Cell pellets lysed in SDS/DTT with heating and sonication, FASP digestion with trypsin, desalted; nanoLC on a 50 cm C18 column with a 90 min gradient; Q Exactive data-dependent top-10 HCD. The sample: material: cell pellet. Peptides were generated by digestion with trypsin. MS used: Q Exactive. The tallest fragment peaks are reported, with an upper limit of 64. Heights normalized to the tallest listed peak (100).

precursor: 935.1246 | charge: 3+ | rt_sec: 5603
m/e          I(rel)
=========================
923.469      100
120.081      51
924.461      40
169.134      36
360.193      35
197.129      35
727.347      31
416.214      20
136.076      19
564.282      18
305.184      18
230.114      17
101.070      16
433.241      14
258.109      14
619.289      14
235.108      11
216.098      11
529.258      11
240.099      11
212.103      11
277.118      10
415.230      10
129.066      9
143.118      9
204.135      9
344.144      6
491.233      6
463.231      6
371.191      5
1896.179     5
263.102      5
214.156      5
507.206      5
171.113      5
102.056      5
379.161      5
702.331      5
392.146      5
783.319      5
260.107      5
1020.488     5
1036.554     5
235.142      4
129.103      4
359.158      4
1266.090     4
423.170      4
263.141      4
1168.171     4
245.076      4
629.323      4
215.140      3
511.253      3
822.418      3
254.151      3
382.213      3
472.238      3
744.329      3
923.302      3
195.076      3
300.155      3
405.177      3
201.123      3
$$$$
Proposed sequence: GLTQELSQYVEDFEQIPVYMQTGK (confidence 0.90)
PTMs: none
Formula: C125H191N29O42S
Precursor mass error: +3.5 ppm
Matched intensity: 84%
Bonds covered: 9 of 23
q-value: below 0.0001
From protein: Uncharacterized protein (HMPREF9195_00387, A0AA87NRP8)
Location: 83-106
Measured neutral mass: 2802.352 Da
Order not fixed by the main ion series: G1-L2, T3-E5, L6-Q15, P17-V18, G23-K24
Fragment ions: y8 (923.47), Imm-F (120.08), internal-PV-CO (169.13), internal-PVY (360.19), internal-PV (197.13), y6 (727.35), y4-NH3 (416.21), Imm-Y (136.08), y5 (564.28), y3 (305.18), internal-TQ (230.11), Imm-Q (101.07), y4 (433.24), internal-QE (258.11), internal-PVYMQ (619.29), internal-DF-CO (235.11), internal-SQ (216.10), b5 (529.26), internal-QE-H2O (240.10), internal-TQ-H2O (212.10), internal-FE (277.12), y4-H2O (415.23), a2 (143.12), y2 (204.14), internal-VED (344.14), internal-PVYM (491.23), internal-QEL (371.19), internal-DF (263.10), b2 (171.11), Imm-E (102.06), internal-SQY (379.16), internal-EDF (392.15), internal-MQ (260.11), y9 (1036.55), y1-H2O (129.10), internal-TQE (359.16), internal-YMQ (423.17), internal-YV (263.14), internal-ED (245.08), internal-LT (215.14), b5-H2O (511.25), b3-H2O (254.15), b4-H2O (382.21), internal-LTQE (472.24), internal-FEQ (405.18), internal-LS (201.12)